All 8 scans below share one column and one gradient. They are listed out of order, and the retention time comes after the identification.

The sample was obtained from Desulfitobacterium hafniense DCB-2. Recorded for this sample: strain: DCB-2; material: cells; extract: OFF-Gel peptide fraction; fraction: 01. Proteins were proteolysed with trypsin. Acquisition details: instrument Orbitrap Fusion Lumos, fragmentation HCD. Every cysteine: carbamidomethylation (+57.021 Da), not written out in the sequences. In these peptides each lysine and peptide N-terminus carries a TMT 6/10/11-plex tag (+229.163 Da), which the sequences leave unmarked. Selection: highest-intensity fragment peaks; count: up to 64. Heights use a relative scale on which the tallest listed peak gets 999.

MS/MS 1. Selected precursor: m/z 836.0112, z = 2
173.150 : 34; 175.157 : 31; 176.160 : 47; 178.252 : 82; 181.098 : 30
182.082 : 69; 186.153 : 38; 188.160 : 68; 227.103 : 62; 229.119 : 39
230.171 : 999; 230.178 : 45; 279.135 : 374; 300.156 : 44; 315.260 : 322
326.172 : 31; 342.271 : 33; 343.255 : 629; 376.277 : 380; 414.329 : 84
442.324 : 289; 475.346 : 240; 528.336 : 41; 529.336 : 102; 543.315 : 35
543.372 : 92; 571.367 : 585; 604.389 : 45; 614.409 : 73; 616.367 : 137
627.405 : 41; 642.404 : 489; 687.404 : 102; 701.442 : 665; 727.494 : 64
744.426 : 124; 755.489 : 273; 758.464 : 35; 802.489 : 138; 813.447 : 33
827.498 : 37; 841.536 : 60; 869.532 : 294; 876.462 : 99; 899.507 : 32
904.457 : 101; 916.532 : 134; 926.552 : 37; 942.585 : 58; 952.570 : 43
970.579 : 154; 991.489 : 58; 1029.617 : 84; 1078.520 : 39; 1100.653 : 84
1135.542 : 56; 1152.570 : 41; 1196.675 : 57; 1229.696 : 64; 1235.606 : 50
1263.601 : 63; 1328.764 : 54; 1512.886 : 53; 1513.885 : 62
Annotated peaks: y1 +K = 376.277, y2 +V = 475.346, y3 +E = 604.389, y4 +P = 701.442, y5 +T = 802.489, y6 +N = 916.532, y7 +L = 1029.617, y8 +A = 1100.653, y9 +E = 1229.696, y10 +V = 1328.764, b1 +L = 343.255, b2 +V = 442.324, b3 +E = 571.367, b4 +A = 642.404, b5 +L = 755.489, b6 +N = 869.532, b7 +T = 970.579, b9 +PE = 1196.675, y6-NH3 = 899.507, b7-H2O = 952.570, a1 = 315.260, a2 = 414.329, a3 = 543.372, a4 = 614.409, a5 = 727.494, a6 = 841.536, a7 = 942.585, prec-NH3²⁺ = 827.498, PE internal = 227.103, VE internal = 229.119, VEA internal = 300.156, PEV internal = 326.172, tag ion = 230.171
What it could be:
* LVEALNTPEVK (0.99)
Elution time: 92.0 minutes

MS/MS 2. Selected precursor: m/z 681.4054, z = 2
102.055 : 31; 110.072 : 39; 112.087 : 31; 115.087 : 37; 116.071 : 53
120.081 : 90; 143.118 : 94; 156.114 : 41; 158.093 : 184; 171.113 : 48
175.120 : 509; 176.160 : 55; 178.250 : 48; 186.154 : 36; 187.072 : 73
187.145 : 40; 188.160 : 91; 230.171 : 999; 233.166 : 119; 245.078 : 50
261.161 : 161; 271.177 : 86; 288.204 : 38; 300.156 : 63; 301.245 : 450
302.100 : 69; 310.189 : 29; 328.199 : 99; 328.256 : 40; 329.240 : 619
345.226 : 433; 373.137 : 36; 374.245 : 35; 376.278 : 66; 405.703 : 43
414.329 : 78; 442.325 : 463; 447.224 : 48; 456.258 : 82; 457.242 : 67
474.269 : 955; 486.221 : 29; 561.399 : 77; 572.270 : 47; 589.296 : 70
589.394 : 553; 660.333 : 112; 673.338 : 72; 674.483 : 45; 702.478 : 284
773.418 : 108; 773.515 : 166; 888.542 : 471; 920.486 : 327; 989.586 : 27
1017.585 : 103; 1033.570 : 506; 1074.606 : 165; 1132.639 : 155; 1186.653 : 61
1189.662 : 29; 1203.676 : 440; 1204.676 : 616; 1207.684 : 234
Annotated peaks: y1 +R = 175.120, y2 +L = 288.204, y3 +G = 345.226, y4 +E = 474.269, y5 +D = 589.296, y6 +A = 660.333, y7 +I = 773.418, y8 +F = 920.486, y9 +I = 1033.570, b1 +V = 329.240, b2 +I = 442.325, b3 +F = 589.394, b4 +I = 702.478, b5 +A = 773.515, b6 +D = 888.542, b7 +E = 1017.585, b8 +G = 1074.606, y1-NH3 = 158.093, y2-NH3 = 271.177, y3-NH3 = 328.199, y4-H2O = 456.258, y4-NH3 = 457.242, y5-NH3 = 572.270, a1 = 301.245, a2 = 414.329, a3 = 561.399, a4 = 674.483, a7 = 989.586, GL-CO internal = 143.118, GL internal = 171.113, AD internal = 187.072, IF-CO internal = 233.166, DE internal = 245.078, IF internal = 261.161, IAD internal = 300.156, DEG internal = 302.100, ADEG internal = 373.137, IFI internal = 374.245, FIAD internal = 447.224, imm. E = 102.055, imm. R-NH3 = 112.087, imm. F = 120.081, tag ion = 230.171
What it could be:
* VIFIADEGLR (0.99)
Elution time: 100.8 minutes

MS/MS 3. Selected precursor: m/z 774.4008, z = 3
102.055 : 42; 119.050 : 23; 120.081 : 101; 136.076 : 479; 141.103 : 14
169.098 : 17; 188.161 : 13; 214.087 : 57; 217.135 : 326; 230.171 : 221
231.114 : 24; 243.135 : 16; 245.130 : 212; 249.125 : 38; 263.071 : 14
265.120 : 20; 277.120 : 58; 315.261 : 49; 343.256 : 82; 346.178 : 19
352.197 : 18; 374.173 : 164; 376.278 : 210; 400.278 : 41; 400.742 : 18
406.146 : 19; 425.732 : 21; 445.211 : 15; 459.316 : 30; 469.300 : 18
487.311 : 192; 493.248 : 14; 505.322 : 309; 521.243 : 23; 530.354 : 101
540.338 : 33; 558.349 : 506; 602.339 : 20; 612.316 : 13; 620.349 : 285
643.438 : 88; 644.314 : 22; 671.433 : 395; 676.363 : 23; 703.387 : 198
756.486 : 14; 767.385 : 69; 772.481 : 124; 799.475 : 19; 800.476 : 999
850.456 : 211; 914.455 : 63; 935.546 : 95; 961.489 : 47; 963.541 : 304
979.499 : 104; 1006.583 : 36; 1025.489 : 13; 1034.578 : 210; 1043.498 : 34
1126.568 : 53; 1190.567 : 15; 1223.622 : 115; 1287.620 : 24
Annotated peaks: y1 +K = 376.278, y2 +E = 505.322, y3 +D = 620.349, y4 +M(+15.99) = 767.385, y5 +F = 914.455, y6 +E = 1043.498, y7 +F = 1190.567, y8 +P = 1287.620, y8²⁺ = 644.314, b1 +I = 343.256, b2 +G = 400.278, b3 +S = 487.311, b4 +A = 558.349, b5 +I = 671.433, b6 +E = 800.476, b7 +Y = 963.541, b8 +A = 1034.578, y3-H2O = 602.339, y4-CH4SO = 703.387, y5-CH4SO = 850.456, y6-CH4SO = 979.499, y6-H2O = 1025.489, y7-CH4SO = 1126.568, y8-CH4SO = 1223.622, y8-CH4SO²⁺ = 612.316, b3-H2O = 469.300, b4-H2O = 540.338, a1 = 315.261, a3 = 459.316, a4 = 530.354, a5 = 643.438, a6 = 772.481, a7 = 935.546, a8 = 1006.583, AP-CO internal = 141.103, AP internal = 169.098, PF-CO internal = 217.135, IE internal = 243.135, PF internal = 245.130, FE-CO internal = 249.125, M(+15.99)D internal = 263.071, FE internal = 277.120, PFE internal = 374.173, APFE internal = 445.211, PFEF internal = 521.243, imm. E = 102.055, imm. F = 120.081, imm. Y = 136.076, tag ion = 230.171
What it could be:
* IGSAIEYAPFEFM(+15.99)DEK (0.99)
Elution time: 110.1 minutes

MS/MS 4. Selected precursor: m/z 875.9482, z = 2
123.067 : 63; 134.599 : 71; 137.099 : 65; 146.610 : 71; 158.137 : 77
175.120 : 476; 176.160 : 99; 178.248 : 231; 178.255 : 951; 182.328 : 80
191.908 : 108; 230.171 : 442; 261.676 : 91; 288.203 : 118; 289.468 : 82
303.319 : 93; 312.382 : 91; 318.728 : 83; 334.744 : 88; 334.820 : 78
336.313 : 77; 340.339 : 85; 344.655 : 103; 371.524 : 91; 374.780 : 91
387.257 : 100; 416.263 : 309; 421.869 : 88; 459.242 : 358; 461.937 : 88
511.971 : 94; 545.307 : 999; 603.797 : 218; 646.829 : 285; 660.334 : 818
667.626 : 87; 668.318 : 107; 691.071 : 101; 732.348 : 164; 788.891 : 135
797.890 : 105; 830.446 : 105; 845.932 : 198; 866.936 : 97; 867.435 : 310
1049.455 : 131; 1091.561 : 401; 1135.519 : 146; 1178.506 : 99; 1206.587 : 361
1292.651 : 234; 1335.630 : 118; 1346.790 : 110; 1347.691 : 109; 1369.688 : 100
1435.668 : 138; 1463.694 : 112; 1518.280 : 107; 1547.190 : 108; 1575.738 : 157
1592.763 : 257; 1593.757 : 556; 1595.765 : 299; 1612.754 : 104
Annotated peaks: y1 +R = 175.120, y2 +L = 288.203, y3 +Q = 416.263, y4 +E = 545.307, y5 +D = 660.334, y8 +CKD = 1292.651, y8²⁺ = 646.829, b2 +ND = 459.242, b5 +CKD = 1091.561, b6 +D = 1206.587, b6²⁺ = 603.797, b7 +E = 1335.630, b7²⁺ = 668.318, b8 +Q = 1463.694, b8²⁺ = 732.348, b9²⁺ +L = 788.891, prec-H2O²⁺ = 866.936, prec-NH3²⁺ = 867.435, tag ion = 230.171
What it could be:
* NDCKDDEQLR (0.99)
Elution time: 50.4 minutes

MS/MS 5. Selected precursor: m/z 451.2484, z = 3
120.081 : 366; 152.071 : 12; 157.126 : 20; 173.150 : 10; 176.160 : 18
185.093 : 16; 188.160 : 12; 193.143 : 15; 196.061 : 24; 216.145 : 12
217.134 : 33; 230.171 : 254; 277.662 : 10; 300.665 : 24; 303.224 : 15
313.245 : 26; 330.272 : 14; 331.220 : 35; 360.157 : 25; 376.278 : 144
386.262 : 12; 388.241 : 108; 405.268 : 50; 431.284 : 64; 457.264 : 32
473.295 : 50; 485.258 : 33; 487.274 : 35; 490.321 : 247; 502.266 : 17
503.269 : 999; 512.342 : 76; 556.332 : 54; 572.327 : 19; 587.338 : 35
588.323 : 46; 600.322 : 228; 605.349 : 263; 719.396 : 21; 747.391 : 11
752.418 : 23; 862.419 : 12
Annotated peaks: y1 +K = 376.278, y2 +N = 490.321, y3 +D = 605.349, y4 +F = 752.418, b1 +T = 331.220, b2 +G = 388.241, b3 +D = 503.269, b4 +P = 600.322, b5 +F = 747.391, b6 +D = 862.419, y2-NH3 = 473.295, y3-H2O = 587.338, y3-NH3 = 588.323, b3-H2O = 485.258, a1 = 303.224, a4 = 572.327, a5 = 719.396, DPF internal = 360.157, imm. F = 120.081, tag ion = 230.171
What it could be:
* TGDPFDNK (0.99)
Elution time: 71.5 minutes

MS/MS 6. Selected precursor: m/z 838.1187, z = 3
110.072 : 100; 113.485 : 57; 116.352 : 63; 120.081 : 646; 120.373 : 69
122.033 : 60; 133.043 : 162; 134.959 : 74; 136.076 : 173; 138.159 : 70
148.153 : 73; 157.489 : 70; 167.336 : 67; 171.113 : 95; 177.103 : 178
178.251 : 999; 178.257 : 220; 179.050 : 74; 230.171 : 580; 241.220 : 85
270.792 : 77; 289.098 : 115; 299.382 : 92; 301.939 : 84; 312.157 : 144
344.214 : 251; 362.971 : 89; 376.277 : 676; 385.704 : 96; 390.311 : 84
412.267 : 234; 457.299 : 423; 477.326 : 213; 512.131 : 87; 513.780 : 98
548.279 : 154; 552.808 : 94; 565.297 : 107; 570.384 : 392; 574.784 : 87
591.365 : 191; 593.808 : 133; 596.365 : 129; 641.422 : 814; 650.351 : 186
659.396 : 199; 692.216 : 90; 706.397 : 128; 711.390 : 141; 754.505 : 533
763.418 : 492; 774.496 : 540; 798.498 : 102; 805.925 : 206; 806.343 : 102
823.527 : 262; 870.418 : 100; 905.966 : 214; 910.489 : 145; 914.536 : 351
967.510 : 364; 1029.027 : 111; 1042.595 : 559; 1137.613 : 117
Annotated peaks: y1 +K = 376.277, y2 +T = 477.326, y3 +N = 591.365, y4 +D = 706.397, y5 +G = 763.418, y6 +F = 910.489, y7 +G = 967.510, y9 +GL = 1137.613, b1 +N = 344.214, b2 +I = 457.299, b3 +I = 570.384, b4 +A = 641.422, b5 +L = 754.505, b6 +C = 914.536, b8 +AG = 1042.595, GL internal = 171.113, CAG internal = 289.098, imm. F = 120.081, imm. C(cam) = 133.043, tag ion = 230.171
What it could be:
* NIIALCAGFADGLGFGDNTK (0.99)
Elution time: 119.0 minutes

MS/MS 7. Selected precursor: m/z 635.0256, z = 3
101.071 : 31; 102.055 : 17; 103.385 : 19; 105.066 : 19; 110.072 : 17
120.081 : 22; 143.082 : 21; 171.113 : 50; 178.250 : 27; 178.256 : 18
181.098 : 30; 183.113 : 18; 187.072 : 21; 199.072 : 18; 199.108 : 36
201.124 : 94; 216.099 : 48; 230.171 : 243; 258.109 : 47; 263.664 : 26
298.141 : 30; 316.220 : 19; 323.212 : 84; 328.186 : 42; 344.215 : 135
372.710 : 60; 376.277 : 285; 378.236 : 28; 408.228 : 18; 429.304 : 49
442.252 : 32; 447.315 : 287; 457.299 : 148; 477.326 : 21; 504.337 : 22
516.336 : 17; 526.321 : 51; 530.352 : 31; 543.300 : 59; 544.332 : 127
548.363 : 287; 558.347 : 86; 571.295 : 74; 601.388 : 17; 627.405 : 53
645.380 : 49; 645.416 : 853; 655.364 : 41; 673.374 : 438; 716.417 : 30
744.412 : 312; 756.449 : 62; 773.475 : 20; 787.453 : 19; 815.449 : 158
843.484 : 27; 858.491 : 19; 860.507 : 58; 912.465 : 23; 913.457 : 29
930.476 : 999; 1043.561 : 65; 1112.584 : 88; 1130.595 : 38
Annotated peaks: y1 +K = 376.277, y2 +A = 447.315, y3 +T = 548.363, y4 +P = 645.416, y4²⁺ = 323.212, y5 +Q = 773.475, y6 +S = 860.507, b1 +N = 344.215, b2 +L = 457.299, b3 +S = 544.332, b4 +E = 673.374, b5 +A = 744.412, b6 +A = 815.449, b7 +D = 930.476, b8 +I = 1043.561, b9 +S = 1130.595, y3-H2O = 530.352, y4-H2O = 627.405, y5-NH3 = 756.449, y5-H2O²⁺ = 378.236, y6-NH3 = 843.484, b3-H2O = 526.321, b4-H2O = 655.364, b7-H2O = 912.465, b7-NH3 = 913.457, b9-H2O = 1112.584, a1 = 316.220, a2 = 429.304, a3 = 516.336, a4 = 645.380, a5 = 716.417, a6 = 787.453, AA internal = 143.082, PT-CO internal = 171.113, PT-H2O internal = 181.098, LS-H2O internal = 183.113, AD internal = 187.072, PT internal = 199.108, LS internal = 201.124, SQ internal = 216.099, AAD internal = 258.109, imm. Q = 101.071, imm. E = 102.055, tag ion = 230.171
What it could be:
* NLSEAADISQPTAK (0.99)
Elution time: 76.2 minutes

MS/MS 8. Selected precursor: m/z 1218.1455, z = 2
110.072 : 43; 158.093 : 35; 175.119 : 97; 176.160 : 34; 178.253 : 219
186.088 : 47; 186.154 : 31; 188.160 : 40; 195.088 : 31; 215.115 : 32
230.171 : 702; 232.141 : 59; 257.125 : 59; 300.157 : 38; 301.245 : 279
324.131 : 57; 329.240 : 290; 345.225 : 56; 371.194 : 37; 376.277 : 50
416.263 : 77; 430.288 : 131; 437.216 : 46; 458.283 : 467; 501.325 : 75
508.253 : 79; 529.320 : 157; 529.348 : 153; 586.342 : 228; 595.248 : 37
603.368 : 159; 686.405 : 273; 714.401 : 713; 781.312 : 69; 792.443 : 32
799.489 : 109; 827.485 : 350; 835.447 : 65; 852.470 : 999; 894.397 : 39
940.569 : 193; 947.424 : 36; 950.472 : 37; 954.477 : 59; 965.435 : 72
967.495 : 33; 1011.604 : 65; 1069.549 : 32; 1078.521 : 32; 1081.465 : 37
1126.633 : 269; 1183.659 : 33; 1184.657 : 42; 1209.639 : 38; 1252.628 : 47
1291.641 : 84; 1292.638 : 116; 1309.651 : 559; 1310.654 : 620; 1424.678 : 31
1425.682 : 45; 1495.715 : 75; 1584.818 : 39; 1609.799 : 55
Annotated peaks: y1 +R = 175.119, y2 +G = 232.141, y3 +L = 345.225, y4 +A = 416.263, y5 +L = 529.348, y8 +HGE = 852.470, y9 +D = 967.495, y12 +PST = 1252.628, y13 +G = 1309.651, y14 +D = 1424.678, y15 +A = 1495.715, b1 +V = 329.240, b2 +E = 458.283, b3 +A = 529.320, b4 +G = 586.342, b5 +Q = 714.401, b6 +I = 827.485, b7 +I = 940.569, b8 +A = 1011.604, b9 +D = 1126.633, b10 +G = 1183.659, y1-NH3 = 158.093, y2-NH3 = 215.115, y8-NH3 = 835.447, y9-NH3 = 950.472, y13-H2O = 1291.641, a1 = 301.245, a2 = 430.288, a3 = 501.325, a5 = 686.405, a6 = 799.489, prec-NH3²⁺ = 1209.639, GQ internal = 186.088, HG internal = 195.088, AGQ internal = 257.125, IAD internal = 300.157, HGE internal = 324.131, GELA internal = 371.194, HGEL internal = 437.216, PSTDHG internal = 595.248, imm. H = 110.072, tag ion = 230.171, b10 iso1 = 1184.657, y13-H2O iso1 = 1292.638, y13 iso1 = 1310.654, y14 iso1 = 1425.682
What it could be:
* VEAGQIIADGPSTDHGELALGR (0.99)
Elution time: 85.5 minutes